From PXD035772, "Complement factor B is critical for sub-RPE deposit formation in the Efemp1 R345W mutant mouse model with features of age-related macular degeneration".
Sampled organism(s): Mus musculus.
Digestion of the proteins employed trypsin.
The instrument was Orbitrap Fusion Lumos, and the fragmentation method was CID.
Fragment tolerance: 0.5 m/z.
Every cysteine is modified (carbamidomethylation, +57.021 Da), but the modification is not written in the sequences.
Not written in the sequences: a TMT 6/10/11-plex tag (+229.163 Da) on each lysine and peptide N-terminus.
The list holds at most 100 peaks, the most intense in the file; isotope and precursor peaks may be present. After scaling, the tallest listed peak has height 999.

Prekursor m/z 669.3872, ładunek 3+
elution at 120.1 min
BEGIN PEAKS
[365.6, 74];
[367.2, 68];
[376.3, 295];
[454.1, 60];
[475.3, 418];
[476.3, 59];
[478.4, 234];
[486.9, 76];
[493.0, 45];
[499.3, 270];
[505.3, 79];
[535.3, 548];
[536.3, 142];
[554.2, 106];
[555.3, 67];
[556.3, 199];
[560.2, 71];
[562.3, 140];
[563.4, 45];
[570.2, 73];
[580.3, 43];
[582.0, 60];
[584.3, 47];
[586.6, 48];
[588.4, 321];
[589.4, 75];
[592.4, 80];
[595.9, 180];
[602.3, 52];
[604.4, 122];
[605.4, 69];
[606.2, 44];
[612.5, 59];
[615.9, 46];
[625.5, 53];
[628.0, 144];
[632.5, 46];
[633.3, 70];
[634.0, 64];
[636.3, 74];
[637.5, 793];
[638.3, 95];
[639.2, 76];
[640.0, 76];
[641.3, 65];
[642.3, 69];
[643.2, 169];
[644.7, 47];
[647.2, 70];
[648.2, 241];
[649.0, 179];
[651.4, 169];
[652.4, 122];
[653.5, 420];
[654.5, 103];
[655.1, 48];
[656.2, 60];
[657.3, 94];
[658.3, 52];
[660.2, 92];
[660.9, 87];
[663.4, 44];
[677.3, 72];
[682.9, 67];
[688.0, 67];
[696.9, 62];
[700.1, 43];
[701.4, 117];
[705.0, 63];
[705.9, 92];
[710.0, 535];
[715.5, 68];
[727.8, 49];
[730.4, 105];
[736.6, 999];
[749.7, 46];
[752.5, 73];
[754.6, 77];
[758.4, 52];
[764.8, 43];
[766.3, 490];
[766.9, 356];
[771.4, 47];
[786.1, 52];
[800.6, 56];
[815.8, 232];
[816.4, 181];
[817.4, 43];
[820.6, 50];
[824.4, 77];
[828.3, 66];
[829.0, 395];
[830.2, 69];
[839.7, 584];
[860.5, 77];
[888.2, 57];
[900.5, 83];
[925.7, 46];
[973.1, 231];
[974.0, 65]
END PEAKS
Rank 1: HPAPPPSNYDILVK
Chance of being right: 99%
PTMs: only the fixed ones | Source protein: Exosome complex exonuclease RRP44 (Dis3, Q9CSH3) | Residues: 691-704 | Protein's organism: Mus musculus | Measured neutral mass: 2005.140 Da | Residues whose order the peaks leave open: P2-A3, P4-Y9
Marked peaks:
367.2  b1
376.3  y1
475.3  y2
476.3  y2 isotope
535.3  b3
536.3  b3 isotope
588.4  y3
589.4  y3 isotope
595.9  b9^2
604.4  a4
653.5  b10^2
701.4  y4
710.0  b11^2
736.6  y11^2
766.3  b12^2
815.8  b13^2